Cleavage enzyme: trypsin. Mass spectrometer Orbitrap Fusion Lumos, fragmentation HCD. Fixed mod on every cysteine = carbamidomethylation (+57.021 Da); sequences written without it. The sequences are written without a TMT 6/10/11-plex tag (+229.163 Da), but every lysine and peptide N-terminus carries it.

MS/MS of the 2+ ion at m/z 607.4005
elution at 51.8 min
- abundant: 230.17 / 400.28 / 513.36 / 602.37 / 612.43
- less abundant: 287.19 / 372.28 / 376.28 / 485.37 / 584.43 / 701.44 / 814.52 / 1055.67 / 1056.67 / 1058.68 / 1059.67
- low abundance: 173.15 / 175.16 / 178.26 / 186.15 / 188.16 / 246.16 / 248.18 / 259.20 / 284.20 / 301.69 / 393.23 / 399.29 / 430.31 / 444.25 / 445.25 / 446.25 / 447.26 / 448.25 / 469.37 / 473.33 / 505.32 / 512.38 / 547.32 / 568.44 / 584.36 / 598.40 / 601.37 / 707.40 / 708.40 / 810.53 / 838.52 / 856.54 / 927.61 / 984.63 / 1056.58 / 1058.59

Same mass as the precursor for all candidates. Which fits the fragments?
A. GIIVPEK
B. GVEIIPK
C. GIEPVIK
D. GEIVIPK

Answer: A

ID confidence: confident, 99%
Fragment matches:
y1	376.28
y2	505.32
y3	602.37
y4	701.44
y5	814.52
y6	927.61
b1	287.19
b2	400.28
b3	513.36
b4	612.43
b6	838.52
y3-H2O	584.36
a1	259.20
a2	372.28
a3	485.37
a4	584.43
a6	810.53
precursor-H2O²⁺	598.40
intact tag	230.17